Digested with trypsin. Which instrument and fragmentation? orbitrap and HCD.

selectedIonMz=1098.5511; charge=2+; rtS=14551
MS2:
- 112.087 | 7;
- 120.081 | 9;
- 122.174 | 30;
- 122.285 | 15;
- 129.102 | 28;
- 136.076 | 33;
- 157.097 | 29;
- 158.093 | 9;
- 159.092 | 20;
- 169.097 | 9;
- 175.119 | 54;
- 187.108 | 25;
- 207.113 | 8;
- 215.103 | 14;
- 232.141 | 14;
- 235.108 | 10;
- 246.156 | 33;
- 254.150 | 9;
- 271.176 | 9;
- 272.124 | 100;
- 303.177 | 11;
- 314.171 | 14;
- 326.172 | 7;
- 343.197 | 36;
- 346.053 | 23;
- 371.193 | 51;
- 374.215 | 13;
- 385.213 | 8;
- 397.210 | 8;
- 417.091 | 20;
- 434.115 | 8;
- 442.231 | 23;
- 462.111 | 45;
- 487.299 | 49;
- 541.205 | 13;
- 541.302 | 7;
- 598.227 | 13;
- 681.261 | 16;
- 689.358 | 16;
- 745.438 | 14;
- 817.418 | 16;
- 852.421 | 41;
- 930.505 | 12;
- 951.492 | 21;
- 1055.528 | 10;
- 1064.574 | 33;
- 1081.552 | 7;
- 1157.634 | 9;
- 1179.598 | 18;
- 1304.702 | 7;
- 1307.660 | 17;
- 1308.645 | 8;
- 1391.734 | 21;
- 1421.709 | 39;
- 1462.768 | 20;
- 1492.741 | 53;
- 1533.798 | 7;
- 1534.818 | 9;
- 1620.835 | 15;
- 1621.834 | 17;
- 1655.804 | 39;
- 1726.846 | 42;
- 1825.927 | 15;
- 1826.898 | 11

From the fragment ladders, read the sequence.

The neutral mass calculated from the precursor m/z 1098.5511 and charge 2+ is 2195.088 Da.

In the y series, reading runs from the C-terminus and begins at water plus a proton (19.018):
y1 175.119: +156.101 = R
y2 232.141: +57.022 = G
y3 303.177: +71.036 = A
y4 374.215: +71.038 = A
y5 487.299: +113.084 = L/I
y7 689.358: +202.059 = maybe A + M, or C + V, or D + S; order not shown
y8 852.421: +163.063 = Y
y9 951.492: +99.071 = V
y10 1064.574: +113.082 = L/I
y11 1179.598: +115.024 = D
y12 1307.660: +128.062 = Q
y13 1421.709: +114.049 = N
y14 1492.741: +71.032 = A
y15 1655.804: +163.063 = Y
y16 1726.846: +71.042 = A
Subtracting the last y ion from MH+: 469.25 = a gap (residues unknown)

b series read N-terminus first; origin at a proton (1.007):
b 157.097: +156.090 = maybe R, or G + V; order not shown
b 272.124: +115.027 = D
b 371.193: +99.069 = V
b 541.302: +170.109 = maybe A + V, or G + L/I; order not shown

Between the cleavages of b 371.193 and y 1726.846, by the precursor mass: 99.06 = V

Result: <gap 156.090>DVVAYANQDLVY<gap 202.059>LAAGR, incomplete where a mass is shown. Any L could be I.

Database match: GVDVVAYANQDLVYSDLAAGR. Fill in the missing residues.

156.090 = GV (calculated 156.090)
202.059 = SD (calculated 202.059)
Whole peptide: calculated 2195.086 Da, measured 2195.088.

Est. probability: 99%
Identified fragments:
175.119 y1
232.141 y2
303.177 y3
374.215 y4
487.299 y5
689.358 y7
852.421 y8
951.492 y9
1064.574 y10
1179.598 y11
1307.660 y12
1421.709 y13
1492.741 y14
1655.804 y15
1726.846 y16
157.097 b2
272.124 b3
371.193 b4
541.302 b6
158.093 y1-NH3
129.102 a2
343.197 a4
187.108 internal VD-CO
207.113 internal AY-CO
215.103 internal VD
235.108 internal AY
314.171 internal VDV
112.087 imm. R-NH3
136.076 imm. Y